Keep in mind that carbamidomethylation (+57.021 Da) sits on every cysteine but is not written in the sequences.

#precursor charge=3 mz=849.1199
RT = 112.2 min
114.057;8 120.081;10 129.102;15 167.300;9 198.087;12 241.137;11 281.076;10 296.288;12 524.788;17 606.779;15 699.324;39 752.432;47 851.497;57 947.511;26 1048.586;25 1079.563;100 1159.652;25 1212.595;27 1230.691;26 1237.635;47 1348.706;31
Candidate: DAIKPNLVQSIEGTPALVHGGPFAN (weak, 60%)
Peak identities: 699.324 y7 | 1079.563 y11 | 1237.635 y13 | 752.432 b7 | 851.497 b8 | 1048.586 b10-H2O | 524.788 b10-H2O^2+ | 1348.706 b13-NH3 | 120.081 Imm-F

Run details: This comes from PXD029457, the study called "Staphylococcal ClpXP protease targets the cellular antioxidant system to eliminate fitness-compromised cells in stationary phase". Sample origin: Staphylococcus aureus. Proteins were digested with trypsin. Spectra from Orbitrap Fusion Lumos.